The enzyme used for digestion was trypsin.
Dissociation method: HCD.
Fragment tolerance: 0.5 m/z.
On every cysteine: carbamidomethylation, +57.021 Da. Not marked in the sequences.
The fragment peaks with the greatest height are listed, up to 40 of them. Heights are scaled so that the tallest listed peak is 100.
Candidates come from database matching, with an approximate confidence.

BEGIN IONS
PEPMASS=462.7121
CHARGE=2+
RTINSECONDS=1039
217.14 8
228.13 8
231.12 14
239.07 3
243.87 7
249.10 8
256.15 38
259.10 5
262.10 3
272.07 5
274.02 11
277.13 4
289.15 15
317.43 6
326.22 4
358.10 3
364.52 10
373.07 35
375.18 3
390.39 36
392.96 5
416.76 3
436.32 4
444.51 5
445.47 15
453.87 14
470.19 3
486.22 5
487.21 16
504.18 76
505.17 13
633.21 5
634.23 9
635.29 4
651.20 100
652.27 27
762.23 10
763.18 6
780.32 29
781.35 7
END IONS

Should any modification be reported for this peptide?
The answer is no.

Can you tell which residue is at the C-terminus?
It is arginine (R).

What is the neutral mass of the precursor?
923.410 Da, from (m/z − 1.00728) × 2.

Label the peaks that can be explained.
651.20 (y5+), 504.18 (y4+), 256.15 (b3-H2O+), 390.39 (y6++ or y3+), 780.32 (y6+), 652.27 (y5+ iso1), 487.21 (y4-NH3+), 289.15 (y2+), 453.87 (precursor-H2O++), 505.17 (y4+ iso1), 274.02 (b3+), 762.23 (y6-H2O+), 634.23 (y5-NH3+), 781.35 (y6+ iso1), 763.18 (y6-H2O+ iso1), 486.22 (y4-H2O+), 272.07 (y2-NH3+), 633.21 (y5-H2O+), 326.22 (y5++), 635.29 (y5-NH3+ iso1)

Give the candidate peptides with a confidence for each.
GSEFNTNR
Match confidence: 99%

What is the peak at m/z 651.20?
It is y5+ at m/z 651.20: the last 5 residues (FNTNR), charge 1+.

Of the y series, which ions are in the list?
y2, y4, y5 and y6.

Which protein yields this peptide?
Immunity protein YxxD (yxxD, P40737), residues 51 to 58.

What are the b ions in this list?
b3.